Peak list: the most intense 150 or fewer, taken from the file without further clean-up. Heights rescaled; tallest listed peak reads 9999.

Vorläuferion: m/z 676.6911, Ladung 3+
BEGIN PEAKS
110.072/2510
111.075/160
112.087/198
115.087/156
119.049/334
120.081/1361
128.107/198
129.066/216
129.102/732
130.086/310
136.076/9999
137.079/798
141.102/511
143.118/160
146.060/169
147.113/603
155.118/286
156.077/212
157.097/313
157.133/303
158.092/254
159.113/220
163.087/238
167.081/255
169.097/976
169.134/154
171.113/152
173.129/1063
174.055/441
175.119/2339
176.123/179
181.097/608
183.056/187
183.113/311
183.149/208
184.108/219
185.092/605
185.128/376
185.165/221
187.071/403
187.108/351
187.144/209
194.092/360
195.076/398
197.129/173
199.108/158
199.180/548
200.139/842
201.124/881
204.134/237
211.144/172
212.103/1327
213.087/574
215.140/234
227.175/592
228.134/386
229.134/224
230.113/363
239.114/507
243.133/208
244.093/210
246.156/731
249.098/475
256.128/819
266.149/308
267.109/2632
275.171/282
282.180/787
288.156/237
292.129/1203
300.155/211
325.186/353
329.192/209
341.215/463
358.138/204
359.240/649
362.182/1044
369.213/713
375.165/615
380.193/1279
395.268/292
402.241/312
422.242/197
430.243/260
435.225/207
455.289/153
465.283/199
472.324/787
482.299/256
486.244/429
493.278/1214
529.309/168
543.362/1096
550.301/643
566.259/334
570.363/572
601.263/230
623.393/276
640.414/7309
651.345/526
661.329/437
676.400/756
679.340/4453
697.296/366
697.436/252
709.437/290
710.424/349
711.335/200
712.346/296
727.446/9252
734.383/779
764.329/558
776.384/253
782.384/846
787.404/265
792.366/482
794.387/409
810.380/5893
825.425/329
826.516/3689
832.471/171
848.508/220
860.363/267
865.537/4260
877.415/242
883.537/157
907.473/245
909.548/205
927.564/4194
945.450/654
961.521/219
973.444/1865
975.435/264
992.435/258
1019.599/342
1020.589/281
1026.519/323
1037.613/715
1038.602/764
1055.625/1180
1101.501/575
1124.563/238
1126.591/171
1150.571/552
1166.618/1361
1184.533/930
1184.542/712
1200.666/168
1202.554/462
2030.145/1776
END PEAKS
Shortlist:
  HELLGEMYQTVSPALIAR | 99%
Mods: none | Molecular formula: C90H146N24O27S | Monoisotopic mass: 2027.0510 Da | Error: +0.2 ppm | Matched intensity: 73% | Backbone bonds with an ion: 16 of 17 | Source protein: Cullin-associated NEDD8-dissociated protein 1 (LOC118274220, A0A2H1WDM1) | Protein's organism: Spodoptera frugiperda | Precursor neutral mass: 2027.051 Da | Order taken from the database: H1-E2
Fragment annotation: 175.12 (y(1)) | 246.16 (y(2)) | 359.24 (y(3)) | 472.32 (y(4)) | 543.36 (y(5)) | 640.41 (y(6)) | 727.45 (y(7)) | 826.52 (y(8)) | 927.56 (y(9)) | 1055.63 (y(10)) | 267.11 (b(2)) | 380.19 (b(3)) | 493.28 (b(4)) | 550.30 (b(5)) | 679.34 (b(6)) | 810.38 (b(7)) | 973.44 (b(8)) | 1101.50 (b(9)) | 1202.55 (b(10)) | 158.09 (y(1)-NH3) | 623.39 (y(6)-NH3) | 709.44 (y(7)-H2O) | 710.42 (y(7)-NH3) | 909.55 (y(9)-H2O) | 1037.61 (y(10)-H2O) | 1038.60 (y(10)-NH3) | 1200.67 (y(11)-H2O) | 249.10 (b(2)-H2O) | 362.18 (b(3)-H2O) | 661.33 (b(6)-H2O) | 792.37 (b(7)-H2O) | 1184.54 (b(10)-H2O) | 239.11 (a(2)) | 465.28 (a(4)) | 651.35 (a(6)) | 782.38 (a(7)) | 945.45 (a(8)) | 141.10 (internal PA-CO) | 143.12 (internal LG-CO) | 157.10 (internal SP-CO) | 157.13 (internal AL-CO) | 159.11 (internal VS-CO) | 167.08 (internal SP-H2O) | 169.10 (internal PA) | 171.11 (internal LG) | 173.13 (internal TV-CO) | 183.11 (internal TV-H2O) | 185.09 (internal SP) | 185.13 (internal AL) | 187.07 (internal GE) | 187.11 (internal VS) | 199.18 (internal LL-CO) | 201.12 (internal TV) | 212.10 (internal QT-H2O) | 215.14 (internal EL-CO) | 227.18 (internal LL) | 230.11 (internal QT) | 243.13 (internal EL) | 256.13 (internal SPA) | 282.18 (internal PAL) | 288.16 (internal TVS) | 292.13 (internal YQ) | 300.16 (internal LGE) | 369.21 (internal SPAL) | 395.27 (internal PALI) | 110.07 (imm. H) | 112.09 (imm. R-NH3) | 136.08 (imm. Y) | 111.08 (imm. H iso1) | 137.08 (imm. Y iso1) | 176.12 (y(1) iso1)

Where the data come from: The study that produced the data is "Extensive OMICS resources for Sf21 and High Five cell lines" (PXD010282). The study covers Spodoptera frugiperda and Trichoplusia ni. Recorded for this sample: strain: Sf21; material: cells; extract: tryptic peptides, high pH reversed-phase prefractionated; method: MaxQuant Andromeda peak list, HCD FTMS. Digestion of the proteins employed trypsin. Note that fragments of known charge are reported as if singly charged.